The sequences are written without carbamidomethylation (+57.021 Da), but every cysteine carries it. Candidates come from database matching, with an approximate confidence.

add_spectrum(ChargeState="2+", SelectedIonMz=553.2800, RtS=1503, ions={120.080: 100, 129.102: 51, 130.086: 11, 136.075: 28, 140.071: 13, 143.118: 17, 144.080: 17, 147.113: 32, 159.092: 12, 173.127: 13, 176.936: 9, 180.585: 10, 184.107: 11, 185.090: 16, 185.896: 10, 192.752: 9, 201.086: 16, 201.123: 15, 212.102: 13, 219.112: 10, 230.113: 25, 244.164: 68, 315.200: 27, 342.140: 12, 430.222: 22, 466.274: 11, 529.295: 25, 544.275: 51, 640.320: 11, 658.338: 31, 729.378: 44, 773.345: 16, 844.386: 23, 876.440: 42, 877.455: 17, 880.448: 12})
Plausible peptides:
1) QTFAEVDAPK (very strong)
Monoisotopic mass: 1104.5451 Da | Cleavages seen: 8 of 9 | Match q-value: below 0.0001 | Protein's organism: Caenorhabditis elegans | Residues whose order the peaks leave open: Q1-T2
Identified fragments: 120.080 -> immonium F | 129.102 -> y1-H2O | 130.086 -> y1-NH3 | 147.113 -> y1 | 201.086 -> internal AE | 212.102 -> b2-H2O | 219.112 -> internal FA | 230.113 -> b2 | 244.164 -> y2 | 315.200 -> y3 | 430.222 -> y4 | 529.295 -> y5 | 544.275 -> parent-H2O^2 | 640.320 -> y6-H2O | 658.338 -> y6 | 729.378 -> y7 | 773.345 -> b7-H2O | 844.386 -> b8-H2O | 876.440 -> y8

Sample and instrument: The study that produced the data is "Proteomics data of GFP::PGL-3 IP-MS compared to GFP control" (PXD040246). Species sampled: Caenorhabditis elegans. Conditions of this sample: material: embryos; treatment: heat stress (26 °C); extract: GFP-Trap immunoprecipitation. For digestion, trypsin was used. Instrument and fragmentation method: Orbitrap Exploris 480, HCD.